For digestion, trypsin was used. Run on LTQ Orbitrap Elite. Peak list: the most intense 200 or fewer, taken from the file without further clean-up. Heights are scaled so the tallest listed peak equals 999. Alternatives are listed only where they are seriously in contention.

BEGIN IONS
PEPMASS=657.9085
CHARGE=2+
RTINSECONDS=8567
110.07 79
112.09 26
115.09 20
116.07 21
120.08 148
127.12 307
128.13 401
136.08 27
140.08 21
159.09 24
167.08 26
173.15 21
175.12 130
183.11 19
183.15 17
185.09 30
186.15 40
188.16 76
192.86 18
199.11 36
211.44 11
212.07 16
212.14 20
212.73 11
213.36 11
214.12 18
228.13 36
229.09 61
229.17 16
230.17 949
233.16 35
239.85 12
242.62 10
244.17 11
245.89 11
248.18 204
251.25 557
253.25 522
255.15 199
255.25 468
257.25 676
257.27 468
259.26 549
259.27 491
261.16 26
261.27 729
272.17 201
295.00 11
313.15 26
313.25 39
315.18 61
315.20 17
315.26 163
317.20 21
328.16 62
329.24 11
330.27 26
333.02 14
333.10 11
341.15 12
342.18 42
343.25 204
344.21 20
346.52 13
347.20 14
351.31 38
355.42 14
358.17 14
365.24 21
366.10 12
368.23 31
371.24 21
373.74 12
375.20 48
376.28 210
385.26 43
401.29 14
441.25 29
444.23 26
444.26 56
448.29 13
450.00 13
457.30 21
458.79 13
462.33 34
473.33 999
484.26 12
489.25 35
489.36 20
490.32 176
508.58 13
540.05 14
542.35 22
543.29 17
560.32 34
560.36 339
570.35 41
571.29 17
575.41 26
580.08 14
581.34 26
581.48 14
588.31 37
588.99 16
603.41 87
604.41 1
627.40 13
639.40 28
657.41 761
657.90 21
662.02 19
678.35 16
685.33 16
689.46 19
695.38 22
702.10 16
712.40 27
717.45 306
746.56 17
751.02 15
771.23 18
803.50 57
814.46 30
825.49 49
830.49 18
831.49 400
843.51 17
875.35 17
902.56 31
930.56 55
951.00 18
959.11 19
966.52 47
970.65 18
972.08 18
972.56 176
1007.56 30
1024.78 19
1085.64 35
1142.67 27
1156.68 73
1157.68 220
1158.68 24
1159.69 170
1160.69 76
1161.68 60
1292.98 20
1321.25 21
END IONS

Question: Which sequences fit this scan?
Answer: (+229.16)-IFLNNVIPR
Match confidence: 0.99

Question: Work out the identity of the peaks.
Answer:
m/z 230.17: tag ion
m/z 128.13: reporter ion
m/z 831.49: b5
m/z 127.12: reporter ion
m/z 717.45: b4
m/z 343.25: b1
m/z 272.17: y2
m/z 255.15: y2-NH3
m/z 490.32: b2
m/z 972.56: y8
m/z 315.26: a1
m/z 120.08: Imm-F
m/z 175.12: y1
m/z 603.41: b3
m/z 328.16: int NNV
m/z 803.50: a5
m/z 930.56: b6
m/z 825.49: y7
m/z 375.20: int FLN
m/z 385.26: y3
m/z 342.18: int LNN
m/z 489.25: int FLNN
m/z 462.33: a2
m/z 368.23: y3-NH3
m/z 814.46: b5-NH3
m/z 441.25: int LNNV
m/z 712.40: y6
m/z 581.34: y5-NH3
m/z 575.41: a3
m/z 112.09: Imm-R-NH3
m/z 695.38: y6-NH3
m/z 657.90: parent^2+
m/z 689.46: a4
m/z 604.41: b3 iso1

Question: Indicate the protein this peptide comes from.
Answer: Beta-1,4-galactosyltransferase (MGAL_10B048680, A0A8B6FB89), residues 164 to 172; the same sequence is also encoded elsewhere (other genes: 1).

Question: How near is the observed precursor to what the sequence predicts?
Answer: Theoretical m/z = 657.9084, thus error = +0.2 ppm.

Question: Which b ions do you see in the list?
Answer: b1, b2, b3, b4, b5 and b6.

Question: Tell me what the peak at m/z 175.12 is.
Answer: For m/z 175.12, the assignment is y1: the last residue (R), charge 1+.